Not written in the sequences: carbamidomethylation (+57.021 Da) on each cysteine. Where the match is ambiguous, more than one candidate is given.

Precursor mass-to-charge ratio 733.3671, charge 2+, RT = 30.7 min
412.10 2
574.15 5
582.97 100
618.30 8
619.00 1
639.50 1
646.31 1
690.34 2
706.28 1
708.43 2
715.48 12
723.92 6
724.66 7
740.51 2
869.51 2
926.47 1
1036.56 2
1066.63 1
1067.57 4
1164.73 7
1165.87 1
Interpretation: ETAPPTETNLGMAK(+6) (0.99)
Theoretical neutral mass: 1464.7226 Da
Backbone bonds with an ion: 6 of 13
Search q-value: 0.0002
Organism: Mus musculus
Stretches of unproven order: E1-T2, P5-T6, N9-K14
Fragment matches:
m/z 639.50: y6
m/z 740.51: y7
m/z 869.51: y8
m/z 1067.57: y10
m/z 1164.73: y11
m/z 582.97: y11 2+
m/z 618.30: y12 2+
m/z 574.15: y11-H2O 2+
m/z 708.43: b7-H2O
m/z 1036.56: b10-H2O
m/z 724.66: precursor-H2O 2+
m/z 1165.87: y11 isotope

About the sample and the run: Organism(s): Mus musculus. Conditions of this sample: strain: TtT/GF; material: cultured cells; silac mix: vehicle (light) and SB431542 TGFβ receptor I inhibitor (heavy); fraction: fraction 4. The protein sample was treated with trypsin for digestion. Measurements were performed with LTQ Orbitrap as the instrument. Fragment m/z values are accurate only to about 0.5.